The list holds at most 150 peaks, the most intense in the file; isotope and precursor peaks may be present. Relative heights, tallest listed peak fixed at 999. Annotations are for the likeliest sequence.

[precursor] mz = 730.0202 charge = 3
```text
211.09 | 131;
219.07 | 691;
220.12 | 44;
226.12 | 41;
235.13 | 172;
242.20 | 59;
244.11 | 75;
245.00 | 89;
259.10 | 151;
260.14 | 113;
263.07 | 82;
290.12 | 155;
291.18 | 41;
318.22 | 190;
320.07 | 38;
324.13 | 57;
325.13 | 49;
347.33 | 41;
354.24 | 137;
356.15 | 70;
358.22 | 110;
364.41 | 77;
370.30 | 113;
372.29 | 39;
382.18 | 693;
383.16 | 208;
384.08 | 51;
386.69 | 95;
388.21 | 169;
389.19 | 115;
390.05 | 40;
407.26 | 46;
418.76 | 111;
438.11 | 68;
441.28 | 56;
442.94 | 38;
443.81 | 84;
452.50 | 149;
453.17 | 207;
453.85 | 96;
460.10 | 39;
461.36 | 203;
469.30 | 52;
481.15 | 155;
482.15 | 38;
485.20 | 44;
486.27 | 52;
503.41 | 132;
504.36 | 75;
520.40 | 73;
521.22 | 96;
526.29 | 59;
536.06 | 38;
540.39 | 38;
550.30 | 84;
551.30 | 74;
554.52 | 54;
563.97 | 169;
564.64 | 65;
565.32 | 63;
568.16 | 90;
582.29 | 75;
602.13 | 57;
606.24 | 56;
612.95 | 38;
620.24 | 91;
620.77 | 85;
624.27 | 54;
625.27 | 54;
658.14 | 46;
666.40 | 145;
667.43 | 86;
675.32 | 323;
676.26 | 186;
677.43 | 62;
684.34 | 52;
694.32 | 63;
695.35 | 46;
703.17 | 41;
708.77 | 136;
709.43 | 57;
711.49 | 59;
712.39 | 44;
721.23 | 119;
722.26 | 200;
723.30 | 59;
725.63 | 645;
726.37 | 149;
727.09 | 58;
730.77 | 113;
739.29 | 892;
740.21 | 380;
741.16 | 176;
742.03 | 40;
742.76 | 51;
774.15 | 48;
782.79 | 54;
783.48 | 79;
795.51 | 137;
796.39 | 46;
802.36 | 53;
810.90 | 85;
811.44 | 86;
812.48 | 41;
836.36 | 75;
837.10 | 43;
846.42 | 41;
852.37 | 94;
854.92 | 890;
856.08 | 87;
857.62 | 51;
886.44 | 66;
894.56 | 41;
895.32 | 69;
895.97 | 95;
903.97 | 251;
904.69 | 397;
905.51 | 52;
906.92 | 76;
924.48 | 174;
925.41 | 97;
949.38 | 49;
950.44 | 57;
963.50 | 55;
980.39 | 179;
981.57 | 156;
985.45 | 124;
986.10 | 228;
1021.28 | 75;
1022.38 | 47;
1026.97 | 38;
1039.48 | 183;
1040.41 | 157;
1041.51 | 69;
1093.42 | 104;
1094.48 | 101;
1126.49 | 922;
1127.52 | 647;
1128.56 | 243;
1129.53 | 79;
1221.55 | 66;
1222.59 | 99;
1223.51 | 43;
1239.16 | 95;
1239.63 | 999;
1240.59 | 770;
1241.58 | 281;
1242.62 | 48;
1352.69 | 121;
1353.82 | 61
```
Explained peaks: y2 260.14 | y3 388.21 | y4 503.41 | y5 666.40 | y6 795.51 | y7 924.48 | y8 1039.48 | y9 1126.49 | y9++ 563.97 | y10 1239.63 | y10++ 620.24 | y11 1352.69 | y12++ 725.63 | y14++ 810.90 | y15++ 854.92 | y16++ 903.97 | y17++ 985.45 | b2 219.07 | b3 382.18 | b4 481.15 | b5 568.16 | b7 739.29 | b8 836.36 | b9 949.38 | y2-H2O 242.20 | y4-NH3 486.27 | y10-NH3 1222.59 | b5-H2O 550.30 | b7-NH3 722.26 | a4 453.17 | y3-H2O or b7++ 370.30 | b3 iso1 383.16 | b4 iso1 482.15 | b7-NH3 iso1 723.30 | b7 iso1 740.21 | y6 iso1 796.39 | y7 iso1 925.41 | y9 iso1 1127.52 | y10-NH3 iso1 1223.51 | y10 iso1 1240.59 | y11 iso1 1353.82
Best match: M[Oxidation]AYVSGNPILSDEEYDKLK (almost certain, 99%)
Theoretical neutral mass: 2187.0406 Da | Matched intensity: 54% | Precursor neutral mass: 2187.039 Da

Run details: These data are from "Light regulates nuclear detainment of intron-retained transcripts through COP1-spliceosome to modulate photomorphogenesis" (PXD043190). Taxonomy: Arabidopsis thaliana. Recorded for this sample: genotype: DCS6 overexpression (YFP tag); treatment: immunoprecipitation bait DCS6 (YFP tag). Enzyme used for proteolysis: trypsin. Instrument: Orbitrap Fusion (fragmentation by HCD). Fragment masses are of low resolution, good to about 0.5 m/z.